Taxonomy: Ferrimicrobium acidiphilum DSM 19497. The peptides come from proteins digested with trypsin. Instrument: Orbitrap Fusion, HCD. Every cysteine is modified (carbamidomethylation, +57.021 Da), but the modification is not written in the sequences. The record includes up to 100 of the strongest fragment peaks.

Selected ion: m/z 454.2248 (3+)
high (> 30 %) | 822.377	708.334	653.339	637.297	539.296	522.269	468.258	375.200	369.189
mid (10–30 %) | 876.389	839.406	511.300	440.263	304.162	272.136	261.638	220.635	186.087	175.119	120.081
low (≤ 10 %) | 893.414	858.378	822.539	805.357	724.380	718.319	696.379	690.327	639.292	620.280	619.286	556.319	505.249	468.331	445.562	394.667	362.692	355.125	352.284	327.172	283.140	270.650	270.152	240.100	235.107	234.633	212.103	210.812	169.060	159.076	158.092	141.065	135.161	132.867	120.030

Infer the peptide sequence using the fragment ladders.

A precursor at m/z 454.2248 with charge 3+ means a neutral mass of 1359.653 Da.

Reading the y ions from the C-terminus, with water plus a proton (19.018) as the start:
y1 175.119: +156.101 = R
y2 304.162: +129.043 = E
y3 375.200: +71.038 = A
y4 522.269: +147.069 = F
y5 637.297: +115.028 = D
y6 708.334: +71.037 = A
y7 822.377: +114.043 = N
y8 893.414: +71.037 = A
Gap from the last y ion to MH+: 467.25 = residues left unassigned

From the N-terminus, the b series, with one proton (1.007) as its origin:
b2 272.136: +271.129 = a mass that would fit D + R
b3 369.189: +97.053 = P
b4 468.258: +99.069 = V
b5 539.296: +71.038 = A
b6 653.339: +114.043 = N
b7 724.380: +71.041 = A
b8 839.406: +115.026 = D

Partial sequence: {271.129}PVANADFAER.

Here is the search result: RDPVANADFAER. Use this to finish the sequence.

- RD: calculated 271.128, observed 271.129
Whole peptide: calculated 1359.653 Da, measured 1359.653.

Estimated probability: 99%
Identified fragments: {"175.119": "y1+", "304.162": "y2+", "375.200": "y3+", "522.269": "y4+", "261.638": "y4++", "637.297": "y5+", "708.334": "y6+", "822.377": "y7+", "893.414": "y8+", "272.136": "b2+", "369.189": "b3+", "468.258": "b4+", "234.633": "b4++", "539.296": "b5+", "270.152": "b5++", "653.339": "b6+", "327.172": "b6++", "724.380": "b7+", "362.692": "b7++", "839.406": "b8+", "158.092": "y1-NH3+", "619.286": "y5-H2O+", "690.327": "y6-H2O+", "805.357": "y7-NH3+", "876.389": "y8-NH3+", "440.263": "a4+", "511.300": "a5+", "696.379": "a7+", "186.087": "int. AN", "120.081": "imm F"}